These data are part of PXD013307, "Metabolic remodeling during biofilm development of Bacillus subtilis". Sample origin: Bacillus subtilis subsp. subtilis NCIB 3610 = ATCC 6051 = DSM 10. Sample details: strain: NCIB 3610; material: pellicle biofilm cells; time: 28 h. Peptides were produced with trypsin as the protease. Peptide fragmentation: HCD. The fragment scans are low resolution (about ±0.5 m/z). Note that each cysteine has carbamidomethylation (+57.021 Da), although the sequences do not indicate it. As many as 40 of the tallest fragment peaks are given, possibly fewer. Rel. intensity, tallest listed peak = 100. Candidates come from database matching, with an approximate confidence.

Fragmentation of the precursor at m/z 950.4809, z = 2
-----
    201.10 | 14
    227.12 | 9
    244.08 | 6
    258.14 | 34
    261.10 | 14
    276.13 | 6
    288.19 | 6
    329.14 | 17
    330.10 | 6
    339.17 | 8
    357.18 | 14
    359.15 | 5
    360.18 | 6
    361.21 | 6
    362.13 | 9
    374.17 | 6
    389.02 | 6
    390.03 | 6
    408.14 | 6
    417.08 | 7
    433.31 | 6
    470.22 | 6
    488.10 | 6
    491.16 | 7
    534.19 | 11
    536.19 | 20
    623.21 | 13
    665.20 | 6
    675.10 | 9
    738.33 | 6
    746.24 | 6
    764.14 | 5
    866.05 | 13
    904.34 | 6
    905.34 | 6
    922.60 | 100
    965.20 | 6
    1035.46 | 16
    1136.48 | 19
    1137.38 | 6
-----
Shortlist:
- SLGVMEFTLPSGFTANTK (firm, 99%)
Elemental formula: C85H134N20O27S; Monoisotopic mass: 1898.9448 Da; Share of listed intensity explained: 61%; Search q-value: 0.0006; Taxon: Bacillus subtilis; Cleavage: one end was not made by the enzyme
Fragment ions: b2 (201.10), b3 (258.14), a4 (329.14), b4-H2O (339.17), b4 (357.18), y3 (362.13), y4 (433.31), b5-H2O (470.22), b5 (488.10), y5 (534.19), y7 (738.33), b7-H2O (746.24), y9-H2O (904.34), y9 (922.60), y10 (1035.46), y11 (1136.48), y11 isotope (1137.38)